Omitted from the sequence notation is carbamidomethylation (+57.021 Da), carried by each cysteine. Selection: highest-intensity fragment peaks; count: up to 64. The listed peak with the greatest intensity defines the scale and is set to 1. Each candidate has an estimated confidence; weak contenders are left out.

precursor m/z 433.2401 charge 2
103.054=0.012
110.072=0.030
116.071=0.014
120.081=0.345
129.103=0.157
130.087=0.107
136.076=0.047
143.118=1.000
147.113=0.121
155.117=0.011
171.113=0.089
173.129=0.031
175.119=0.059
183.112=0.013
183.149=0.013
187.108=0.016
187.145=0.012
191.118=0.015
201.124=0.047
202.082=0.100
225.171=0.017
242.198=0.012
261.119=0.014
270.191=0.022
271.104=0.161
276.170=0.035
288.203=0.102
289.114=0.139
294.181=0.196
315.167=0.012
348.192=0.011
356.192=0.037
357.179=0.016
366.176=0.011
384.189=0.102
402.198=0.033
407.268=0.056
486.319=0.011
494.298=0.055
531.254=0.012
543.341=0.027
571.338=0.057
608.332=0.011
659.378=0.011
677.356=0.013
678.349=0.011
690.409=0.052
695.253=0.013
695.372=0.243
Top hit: GISNSLFK
Probability: 99%
Mass error: -5.6 ppm
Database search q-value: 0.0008
Protein: threonine--tRNA ligase (NCU02380, V5IKE8)
Location: 104-111
Protein's organism: Neurospora crassa
Peaks accounted for: 143.118 (a2) | 120.081 (immonium F) | 695.372 (y6) | 294.181 (y2) | 271.104 (int SNS-H2O) | 129.103 (y1-H2O) | 289.114 (int SNS) | 147.113 (y1) | 130.087 (y1-NH3) | 202.082 (int SN) | 171.113 (b2) | 407.268 (y3) | 494.298 (y4) | 201.124 (int IS) | 276.170 (y2-H2O) | 402.198 (int ISNS) | 173.129 (int IS-CO) | 183.112 (int IS-H2O) | 677.356 (y6-H2O) | 315.167 (int ISN) | 348.192 (y6²⁺) | 678.349 (y6-NH3)

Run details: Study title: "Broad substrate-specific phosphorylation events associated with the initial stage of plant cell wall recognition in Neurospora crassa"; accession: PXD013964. The biological material was derived from Neurospora crassa. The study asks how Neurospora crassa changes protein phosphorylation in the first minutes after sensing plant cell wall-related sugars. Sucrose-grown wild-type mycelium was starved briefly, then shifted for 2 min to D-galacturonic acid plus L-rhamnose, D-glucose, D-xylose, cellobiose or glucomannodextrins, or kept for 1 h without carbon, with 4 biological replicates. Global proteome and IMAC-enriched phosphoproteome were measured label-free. Recorded for this sample: strain: FGSC 2489; genotype: wild type; medium: Vogel's salts, pre-grown on 2% sucrose; treatment: D-galacturonic acid + L-rhamnose; dose: 1 mM each; time: 2 minute. The proteins underwent trypsin digestion. Analysis was carried out on Q Exactive.